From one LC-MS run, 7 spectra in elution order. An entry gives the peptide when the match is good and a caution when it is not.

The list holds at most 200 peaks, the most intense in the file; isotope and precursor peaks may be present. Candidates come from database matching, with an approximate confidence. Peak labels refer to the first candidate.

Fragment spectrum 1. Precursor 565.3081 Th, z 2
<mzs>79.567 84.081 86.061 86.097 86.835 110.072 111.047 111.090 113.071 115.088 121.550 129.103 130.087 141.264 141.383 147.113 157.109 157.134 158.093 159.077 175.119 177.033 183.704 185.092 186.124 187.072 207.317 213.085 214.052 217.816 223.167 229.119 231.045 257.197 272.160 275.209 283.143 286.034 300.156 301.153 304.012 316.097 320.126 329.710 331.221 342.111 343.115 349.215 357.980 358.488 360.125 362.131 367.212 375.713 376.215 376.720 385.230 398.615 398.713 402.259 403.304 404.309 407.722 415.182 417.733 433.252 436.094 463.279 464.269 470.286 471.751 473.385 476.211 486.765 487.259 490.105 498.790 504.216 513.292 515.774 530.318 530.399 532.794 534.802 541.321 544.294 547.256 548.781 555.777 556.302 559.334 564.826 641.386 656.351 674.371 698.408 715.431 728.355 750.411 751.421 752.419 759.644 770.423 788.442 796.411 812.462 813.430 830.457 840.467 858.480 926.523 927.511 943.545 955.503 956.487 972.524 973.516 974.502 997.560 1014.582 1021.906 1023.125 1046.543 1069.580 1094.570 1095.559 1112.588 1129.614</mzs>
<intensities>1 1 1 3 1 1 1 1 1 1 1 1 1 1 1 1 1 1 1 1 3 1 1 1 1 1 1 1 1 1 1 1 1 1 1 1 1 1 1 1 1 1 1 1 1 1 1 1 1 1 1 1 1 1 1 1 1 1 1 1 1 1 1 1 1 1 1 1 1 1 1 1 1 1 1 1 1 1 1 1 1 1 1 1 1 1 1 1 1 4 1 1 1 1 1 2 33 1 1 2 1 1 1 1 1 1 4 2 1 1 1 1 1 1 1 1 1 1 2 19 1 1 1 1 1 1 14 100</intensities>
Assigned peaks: 175.119 is y1 +R, 331.221 is y2 +R, 402.259 is y3 +A, 530.318 is y4 +Q, 329.710 is y5²⁺ +K, 715.431 is y6 +G, 830.457 is y7 +D, 943.545 is y8 +I, 1014.582 is y9 +A, 187.072 is b2 +DA, 300.156 is b3 +I, 415.182 is b4 +D, 728.355 is b7 +GKQ, 955.503 is b9 +AR, 157.109 is y1-H2O, 158.093 is y1-NH3, 385.230 is y3-NH3, 513.292 is y4-NH3, 641.386 is y5-NH3, 698.408 is y6-NH3, 813.430 is y7-NH3, 926.523 is y8-NH3, 997.560 is y9-NH3, 498.790 is y9-H2O²⁺, 159.077 is a2, 272.160 is a3, 556.302 is p-H2O²⁺, 1129.614 is p, 301.153 is internal DGK, 84.081 is imm(K-NH3), 86.097 is imm(L/I)
Leading candidate: DAIDGKQARR
Confidence: 0.99
Elemental formula: C45H80N18O16

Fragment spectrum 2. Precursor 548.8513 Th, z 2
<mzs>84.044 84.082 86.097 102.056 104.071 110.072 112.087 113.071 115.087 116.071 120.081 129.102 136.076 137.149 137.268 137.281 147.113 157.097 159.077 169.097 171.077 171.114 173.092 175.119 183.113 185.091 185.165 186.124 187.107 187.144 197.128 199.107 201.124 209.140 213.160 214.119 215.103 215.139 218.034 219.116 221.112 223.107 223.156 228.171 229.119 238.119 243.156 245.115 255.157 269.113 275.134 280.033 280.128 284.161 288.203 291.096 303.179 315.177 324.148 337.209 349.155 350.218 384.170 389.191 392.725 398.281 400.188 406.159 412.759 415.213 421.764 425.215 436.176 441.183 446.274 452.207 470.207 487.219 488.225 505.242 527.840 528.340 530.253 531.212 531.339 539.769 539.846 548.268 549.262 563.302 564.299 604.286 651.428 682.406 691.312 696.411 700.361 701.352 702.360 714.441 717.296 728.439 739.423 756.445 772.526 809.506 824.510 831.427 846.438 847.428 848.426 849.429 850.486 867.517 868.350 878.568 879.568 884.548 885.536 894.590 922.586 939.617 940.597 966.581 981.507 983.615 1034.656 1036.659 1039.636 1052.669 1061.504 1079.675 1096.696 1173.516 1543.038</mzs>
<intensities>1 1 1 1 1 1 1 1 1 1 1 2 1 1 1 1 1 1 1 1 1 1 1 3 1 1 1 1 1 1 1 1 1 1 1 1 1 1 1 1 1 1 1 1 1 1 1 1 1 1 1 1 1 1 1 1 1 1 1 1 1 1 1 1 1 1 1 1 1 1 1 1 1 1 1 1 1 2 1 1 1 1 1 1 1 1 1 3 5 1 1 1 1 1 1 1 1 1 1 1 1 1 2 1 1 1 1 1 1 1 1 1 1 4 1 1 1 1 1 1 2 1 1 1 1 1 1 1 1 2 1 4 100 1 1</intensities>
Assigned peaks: 175.119 is y1 +R, 288.203 is y2 +L, 446.274 is y4 +GT, 350.218 is y6²⁺ +PR, 756.445 is y7 +G, 884.548 is y8 +K, 983.615 is y9 +V, 213.160 is b2 +IV, 398.281 is b4 +KG, 651.428 is b6 +PR, 809.506 is b8 +GT, 922.586 is b9 +L, 682.406 is y6-NH3, 739.423 is y7-NH3, 867.517 is y8-NH3, 966.581 is y9-NH3, 185.165 is a2, 894.590 is a9, 539.846 is p-H2O²⁺, 1096.696 is p, 84.082 is imm(K-NH3), 86.097 is imm(L/I), 112.087 is imm(R-NH3)
Leading candidate: IVKGPRGTLR
Confidence: 0.60

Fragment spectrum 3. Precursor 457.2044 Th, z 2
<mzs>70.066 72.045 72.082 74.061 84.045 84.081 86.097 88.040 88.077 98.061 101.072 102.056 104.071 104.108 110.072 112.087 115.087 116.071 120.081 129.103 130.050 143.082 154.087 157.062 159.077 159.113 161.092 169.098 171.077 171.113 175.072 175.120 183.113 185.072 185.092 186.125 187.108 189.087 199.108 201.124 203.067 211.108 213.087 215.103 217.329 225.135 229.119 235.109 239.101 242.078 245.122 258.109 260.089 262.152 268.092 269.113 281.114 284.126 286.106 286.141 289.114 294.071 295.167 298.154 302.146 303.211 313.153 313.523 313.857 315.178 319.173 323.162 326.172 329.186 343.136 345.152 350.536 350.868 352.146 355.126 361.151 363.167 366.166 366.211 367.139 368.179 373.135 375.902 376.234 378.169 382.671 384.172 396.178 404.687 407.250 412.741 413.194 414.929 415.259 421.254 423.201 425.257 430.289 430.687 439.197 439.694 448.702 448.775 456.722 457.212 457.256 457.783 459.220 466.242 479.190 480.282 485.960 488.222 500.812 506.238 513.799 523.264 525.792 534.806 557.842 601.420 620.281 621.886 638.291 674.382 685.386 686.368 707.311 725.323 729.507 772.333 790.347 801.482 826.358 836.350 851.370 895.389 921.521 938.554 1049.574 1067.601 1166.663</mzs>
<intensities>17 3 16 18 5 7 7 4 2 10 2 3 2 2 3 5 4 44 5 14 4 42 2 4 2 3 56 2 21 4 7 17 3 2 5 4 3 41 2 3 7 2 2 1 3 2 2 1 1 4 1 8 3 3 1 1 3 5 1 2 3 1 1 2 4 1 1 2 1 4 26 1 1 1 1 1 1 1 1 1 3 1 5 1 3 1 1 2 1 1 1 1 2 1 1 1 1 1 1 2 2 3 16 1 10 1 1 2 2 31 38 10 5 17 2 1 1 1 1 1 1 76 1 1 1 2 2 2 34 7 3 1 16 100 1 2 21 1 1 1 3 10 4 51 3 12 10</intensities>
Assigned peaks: 175.120 is y1 +R, 262.152 is y2 +S, 319.173 is y3 +G, 466.242 is y4 +F, 523.264 is y5 +G, 638.291 is y6 +D, 725.323 is y7 +S, 363.167 is y7²⁺, 189.087 is b2 +ST, 245.122 is y2-NH3, 302.146 is y3-NH3, 506.238 is y5-NH3, 620.281 is y6-H2O, 707.311 is y7-H2O, 404.687 is y8-H2O²⁺, 171.077 is b2-H2O, 258.109 is b3-H2O, 373.135 is b4-H2O, 161.092 is a2, 175.072 is internal SD-CO, 203.067 is internal SD, 242.078 is internal SDG-H2O, 260.089 is internal SDG, 74.061 is imm(T), 88.040 is imm(D), 112.087 is imm(R-NH3), 120.081 is imm(F)
Leading candidate: STSDGFGSR
Confidence: 0.99
Elemental formula: C36H56N12O16; Protein: Trophinin (TRO, Q12816); Residues: 1314-1322

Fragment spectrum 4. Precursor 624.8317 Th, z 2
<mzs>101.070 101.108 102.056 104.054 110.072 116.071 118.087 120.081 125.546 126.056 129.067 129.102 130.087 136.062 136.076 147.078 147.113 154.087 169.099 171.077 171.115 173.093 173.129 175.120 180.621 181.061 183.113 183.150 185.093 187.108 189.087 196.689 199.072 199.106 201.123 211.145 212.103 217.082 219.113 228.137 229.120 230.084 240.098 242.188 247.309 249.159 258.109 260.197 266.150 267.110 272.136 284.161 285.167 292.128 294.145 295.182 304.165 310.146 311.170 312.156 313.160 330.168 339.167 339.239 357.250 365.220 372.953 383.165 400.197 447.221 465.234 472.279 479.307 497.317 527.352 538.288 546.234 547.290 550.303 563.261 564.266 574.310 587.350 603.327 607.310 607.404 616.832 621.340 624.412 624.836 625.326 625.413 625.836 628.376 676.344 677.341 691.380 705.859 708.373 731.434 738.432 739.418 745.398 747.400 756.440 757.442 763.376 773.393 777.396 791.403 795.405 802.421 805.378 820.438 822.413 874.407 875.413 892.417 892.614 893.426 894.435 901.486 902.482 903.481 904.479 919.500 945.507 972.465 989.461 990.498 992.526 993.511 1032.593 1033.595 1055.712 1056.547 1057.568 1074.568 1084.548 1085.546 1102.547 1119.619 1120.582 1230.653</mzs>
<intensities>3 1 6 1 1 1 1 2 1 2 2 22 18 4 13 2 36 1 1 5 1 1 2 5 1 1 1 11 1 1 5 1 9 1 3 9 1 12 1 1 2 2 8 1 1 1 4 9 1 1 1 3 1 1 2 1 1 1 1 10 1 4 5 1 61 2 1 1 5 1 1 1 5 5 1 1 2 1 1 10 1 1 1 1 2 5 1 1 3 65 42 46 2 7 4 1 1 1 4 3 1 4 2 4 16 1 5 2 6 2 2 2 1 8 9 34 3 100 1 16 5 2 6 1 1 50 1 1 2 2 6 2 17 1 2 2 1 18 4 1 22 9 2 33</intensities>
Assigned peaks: 147.113 is y1 +K, 260.197 is y2 +L, 357.250 is y3 +P, 472.279 is y4 +D, 628.376 is y5 +R, 756.440 is y6 +Q, 919.500 is y7 +Y, 1032.593 is y8 +I, 1119.619 is y9 +S, 217.082 is b2 +ES, 330.168 is b3 +I, 777.396 is b6 +YQR, 892.417 is b7 +D, 989.461 is b8 +P, 1102.547 is b9 +L, 129.102 is y1-H2O, 130.087 is y1-NH3, 242.188 is y2-H2O, 339.239 is y3-H2O, 738.432 is y6-H2O, 739.418 is y6-NH3, 901.486 is y7-H2O, 902.482 is y7-NH3, 199.072 is b2-H2O, 312.156 is b3-H2O, 874.407 is b7-H2O, 1084.548 is b9-H2O, 102.056 is a1, 189.087 is a2, 624.836 is p²⁺, 173.129 is internal SI-CO, 183.113 is internal SI-H2O, 183.150 is internal PL-CO, 201.123 is internal SI, 211.145 is internal PL, 272.136 is internal RD, 285.167 is internal QR, 292.128 is internal YQ, 400.197 is internal QRD, 563.261 is internal YQRD, 101.070 is imm(Q), 101.108 is imm(K), 136.076 is imm(Y), 313.160 is b3-H2O M+1, 564.266 is internal YQRD M+1, 757.442 is y6 M+1, 875.413 is b7-H2O M+1, 893.426 is b7 M+1, 894.435 is b7 M+2, 903.481 is y7-NH3 M+1, 1033.595 is y8 M+1, 1085.546 is b9-H2O M+1
Leading candidate: ESIYQRDPLK
Confidence: 0.99
Elemental formula: C55H89N15O18; Protein: Signal transducer and activator of transcription 6 (STAT6, P42226); Residues: 85-94
Likely also present: EQVANSAFVER (2+), giving 175.120 is y1, 258.109 is b2, 621.340 is y5, 708.373 is y6, 822.413 is y7, 1120.582 is y10

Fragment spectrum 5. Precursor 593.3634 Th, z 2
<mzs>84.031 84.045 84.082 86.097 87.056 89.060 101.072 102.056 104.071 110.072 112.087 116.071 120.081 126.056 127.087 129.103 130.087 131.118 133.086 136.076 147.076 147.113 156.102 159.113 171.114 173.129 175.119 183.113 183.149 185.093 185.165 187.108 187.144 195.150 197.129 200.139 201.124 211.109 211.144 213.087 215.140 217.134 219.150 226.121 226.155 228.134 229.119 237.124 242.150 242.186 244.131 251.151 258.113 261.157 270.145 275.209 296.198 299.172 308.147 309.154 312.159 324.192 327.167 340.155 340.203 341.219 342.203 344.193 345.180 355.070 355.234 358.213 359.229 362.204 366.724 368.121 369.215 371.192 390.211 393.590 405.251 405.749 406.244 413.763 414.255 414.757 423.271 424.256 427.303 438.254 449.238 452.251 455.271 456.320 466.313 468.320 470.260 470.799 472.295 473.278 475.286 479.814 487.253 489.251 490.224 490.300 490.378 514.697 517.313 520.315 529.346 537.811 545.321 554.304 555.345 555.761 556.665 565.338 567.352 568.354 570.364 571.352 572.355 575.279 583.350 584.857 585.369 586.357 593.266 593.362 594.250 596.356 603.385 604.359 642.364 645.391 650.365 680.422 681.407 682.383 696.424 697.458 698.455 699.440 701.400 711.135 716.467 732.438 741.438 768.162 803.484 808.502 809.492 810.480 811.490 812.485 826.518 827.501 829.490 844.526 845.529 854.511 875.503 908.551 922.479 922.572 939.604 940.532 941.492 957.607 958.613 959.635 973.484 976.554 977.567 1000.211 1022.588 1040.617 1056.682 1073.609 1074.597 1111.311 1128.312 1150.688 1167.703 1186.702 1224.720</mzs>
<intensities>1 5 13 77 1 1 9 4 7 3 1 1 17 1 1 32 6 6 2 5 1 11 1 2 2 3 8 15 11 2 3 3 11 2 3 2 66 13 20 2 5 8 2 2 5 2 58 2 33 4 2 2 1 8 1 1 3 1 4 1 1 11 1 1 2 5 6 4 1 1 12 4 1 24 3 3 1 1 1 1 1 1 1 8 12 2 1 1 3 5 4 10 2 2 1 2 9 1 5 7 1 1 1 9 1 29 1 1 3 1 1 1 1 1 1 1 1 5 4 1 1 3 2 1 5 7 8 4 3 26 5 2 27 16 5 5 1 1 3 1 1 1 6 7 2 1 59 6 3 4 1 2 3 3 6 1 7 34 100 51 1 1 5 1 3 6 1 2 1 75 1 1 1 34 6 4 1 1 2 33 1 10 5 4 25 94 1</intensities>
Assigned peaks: 147.113 is y1 +K, 261.157 is y2 +N, 362.204 is y3 +T, 490.300 is y4 +K, 603.385 is y5 +I, 716.467 is y6 +L, 844.526 is y7 +Q, 957.607 is y8 +I, 1056.682 is y9 +V, 229.119 is b2 +EV, 342.203 is b3 +I, 470.260 is b4 +Q, 583.350 is b5 +L, 696.424 is b6 +I, 520.315 is b9²⁺ +KTN, 129.103 is y1-H2O, 130.087 is y1-NH3, 244.131 is y2-NH3, 344.193 is y3-H2O, 345.180 is y3-NH3, 473.278 is y4-NH3, 585.369 is y5-H2O, 586.357 is y5-NH3, 698.455 is y6-H2O, 699.440 is y6-NH3, 826.518 is y7-H2O, 827.501 is y7-NH3, 413.763 is y7-H2O²⁺, 414.255 is y7-NH3²⁺, 939.604 is y8-H2O, 470.799 is y8-NH3²⁺, 211.109 is b2-H2O, 324.192 is b3-H2O, 452.251 is b4-H2O, 565.338 is b5-H2O, 908.551 is b8-NH3, 1022.588 is b9-NH3, 102.056 is a1, 201.124 is a2, 584.857 is p-NH3²⁺, 593.362 is p²⁺, 242.150 is internal IQ, 242.186 is internal IK, 341.219 is internal VIQ, 355.234 is internal IQL, 456.320 is internal LIKT, 468.320 is internal IQLI, 84.045 is imm(E-H2O), 84.082 is imm(K-NH3), 86.097 is imm(L/I), 87.056 is imm(N), 101.072 is imm(Q), 414.757 is y7-NH3²⁺ M+1, 845.529 is y7 M+1, 958.613 is y8 M+1
Leading candidate: EVIQLIKTNK
Confidence: 0.99
Elemental formula: C53H96N14O16; Protein: Nonsense-mediated mRNA decay factor SMG5 (SMG5, Q9UPR3); Residues: 89-98

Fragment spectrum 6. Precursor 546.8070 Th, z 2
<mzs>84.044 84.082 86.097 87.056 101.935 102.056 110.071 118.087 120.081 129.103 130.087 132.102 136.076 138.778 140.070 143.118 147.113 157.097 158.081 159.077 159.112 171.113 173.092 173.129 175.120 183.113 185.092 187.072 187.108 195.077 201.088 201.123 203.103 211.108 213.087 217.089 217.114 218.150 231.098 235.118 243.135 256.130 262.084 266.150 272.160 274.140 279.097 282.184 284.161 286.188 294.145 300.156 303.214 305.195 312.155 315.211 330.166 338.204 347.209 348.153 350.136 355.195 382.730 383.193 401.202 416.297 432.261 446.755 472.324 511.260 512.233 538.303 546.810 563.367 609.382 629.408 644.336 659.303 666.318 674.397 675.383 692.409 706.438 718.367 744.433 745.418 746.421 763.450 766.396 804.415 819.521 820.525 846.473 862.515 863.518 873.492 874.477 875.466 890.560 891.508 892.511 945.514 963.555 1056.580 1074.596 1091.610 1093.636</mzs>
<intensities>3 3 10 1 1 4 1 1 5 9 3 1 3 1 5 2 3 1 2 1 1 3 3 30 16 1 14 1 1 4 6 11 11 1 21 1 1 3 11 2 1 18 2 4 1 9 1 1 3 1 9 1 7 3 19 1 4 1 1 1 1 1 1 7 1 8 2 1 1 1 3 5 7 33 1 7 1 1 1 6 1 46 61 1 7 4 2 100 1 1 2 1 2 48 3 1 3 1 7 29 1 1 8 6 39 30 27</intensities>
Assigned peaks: 175.120 is y1 +R, 303.214 is y2 +K, 416.297 is y3 +I, 563.367 is y4 +F, 282.184 is y4²⁺, 692.409 is y5 +E, 763.450 is y6 +A, 862.515 is y7 +V, 963.555 is y8 +T, 231.098 is b2 +ET, 330.166 is b3 +V, 401.202 is b4 +A, 286.188 is y2-NH3, 674.397 is y5-H2O, 675.383 is y5-NH3, 213.087 is b2-H2O, 312.155 is b3-H2O, 383.193 is b4-H2O, 512.233 is b5-H2O, 659.303 is b6-H2O, 102.056 is a1, 203.103 is a2, 546.810 is p²⁺, 143.118 is internal VA-CO, 171.113 is internal VA, 173.092 is internal AE-CO, 201.088 is internal AE, 272.160 is internal TVA, 300.156 is internal VAE, 348.153 is internal AEF, 84.044 is imm(E-H2O), 84.082 is imm(K-NH3), 86.097 is imm(L/I), 120.081 is imm(F), 863.518 is y7 M+1
Leading candidate: ETVAEFIKR
Confidence: 0.99
Elemental formula: C49H81N13O15; Protein: Centromere protein N (CENPN, Q96H22); Residues: 3-11
Likely also present: SIFDGRVVAK (2+), giving 147.113 is y1, 201.123 is b2, 218.150 is y2, 629.408 is y6, 744.433 is y7, 874.477 is b8, 891.508 is y8, 945.514 is b9

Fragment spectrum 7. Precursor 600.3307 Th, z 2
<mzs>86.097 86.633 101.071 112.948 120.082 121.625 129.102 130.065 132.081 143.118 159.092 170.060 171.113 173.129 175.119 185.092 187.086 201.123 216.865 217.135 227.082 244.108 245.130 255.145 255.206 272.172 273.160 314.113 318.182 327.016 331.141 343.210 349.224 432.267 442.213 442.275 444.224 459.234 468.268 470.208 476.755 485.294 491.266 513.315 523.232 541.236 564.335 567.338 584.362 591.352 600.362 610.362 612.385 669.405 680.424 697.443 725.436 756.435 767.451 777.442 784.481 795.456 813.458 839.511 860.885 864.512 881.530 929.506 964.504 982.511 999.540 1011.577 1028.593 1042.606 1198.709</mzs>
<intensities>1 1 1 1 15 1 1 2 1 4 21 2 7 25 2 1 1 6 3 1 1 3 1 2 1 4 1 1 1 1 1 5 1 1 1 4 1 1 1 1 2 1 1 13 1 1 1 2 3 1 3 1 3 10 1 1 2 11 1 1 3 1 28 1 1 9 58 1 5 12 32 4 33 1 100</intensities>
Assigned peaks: 175.119 is y1 +R, 272.172 is y2 +P, 343.210 is y3 +A, 442.275 is y4 +V, 513.315 is y5 +A, 612.385 is y6 +V, 669.405 is y7 +G, 756.435 is y8 +S, 813.458 is y9 +G, 999.540 is y10 +W, 201.123 is b2 +TV, 444.224 is b4 +WG, 255.145 is y2-NH3, 795.456 is y9-H2O, 982.511 is y10-NH3, 491.266 is y10-H2O²⁺, 173.129 is a2, 143.118 is internal VA-CO, 171.113 is internal VA, 244.108 is internal WG, 331.141 is internal WGS, 159.092 is imm(W)
Leading candidate: TVWGSGVAVAPR
Confidence: 0.99
Elemental formula: C54H86N16O15; Protein: Peroxisomal leader peptide-processing protease (TYSND1, Q2T9J0); Residues: 354-365

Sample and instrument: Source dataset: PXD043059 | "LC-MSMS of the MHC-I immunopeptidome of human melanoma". The specimen is from Homo sapiens. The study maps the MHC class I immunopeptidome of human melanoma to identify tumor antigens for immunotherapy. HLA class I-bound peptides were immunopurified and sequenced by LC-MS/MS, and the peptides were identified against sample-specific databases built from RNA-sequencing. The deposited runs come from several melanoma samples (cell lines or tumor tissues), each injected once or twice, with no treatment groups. The peptides were not produced by a protease digestion step. The instrument in this experiment was orbitrap.